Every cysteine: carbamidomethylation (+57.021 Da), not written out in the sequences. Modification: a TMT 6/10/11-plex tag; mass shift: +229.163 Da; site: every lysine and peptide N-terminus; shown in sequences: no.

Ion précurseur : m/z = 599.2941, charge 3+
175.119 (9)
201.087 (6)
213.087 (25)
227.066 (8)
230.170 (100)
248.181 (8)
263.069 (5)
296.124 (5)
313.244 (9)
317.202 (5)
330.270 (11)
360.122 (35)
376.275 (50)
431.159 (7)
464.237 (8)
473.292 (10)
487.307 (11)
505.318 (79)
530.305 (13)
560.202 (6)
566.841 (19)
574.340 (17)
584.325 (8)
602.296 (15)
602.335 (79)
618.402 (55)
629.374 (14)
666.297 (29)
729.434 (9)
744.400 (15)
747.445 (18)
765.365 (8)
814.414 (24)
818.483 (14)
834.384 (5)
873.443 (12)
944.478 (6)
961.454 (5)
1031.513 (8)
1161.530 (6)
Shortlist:
#1 SM[+15.9949]SDVSAEDVQNLR, probability 99%
Mods: oxidation on M2
Monoisotopic mass: 1794.8621 Da
Precursor error: -0.9 ppm
Cleavages seen: 10 of 13
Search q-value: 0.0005
Taxon: Homo sapiens
Precursor neutral mass: 1794.860 Da
Stretches of unproven order: S3-D4, Q11-L13
Peak labels:
175.119  y1
530.305  y4
629.374  y5
744.400  y6
873.443  y7
944.478  y8
1031.513  y9
317.202  b1
464.237  b2
666.297  b4
765.365  b5
602.296  b4-64
834.384  b6-18
230.170  intact tag

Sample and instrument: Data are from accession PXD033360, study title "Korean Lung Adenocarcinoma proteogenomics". Material from Homo sapiens was analysed. Experimental condition: material: lung tissue; clinical group: never-smoker lung adenocarcinoma without EGFR or ALK alteration; extract: tryptic peptides, high-pH reversed-phase fraction, global proteome; fraction: 10. Enzymatic digestion was performed using trypsin. Spectra were recorded on Q Exactive using HCD fragmentation.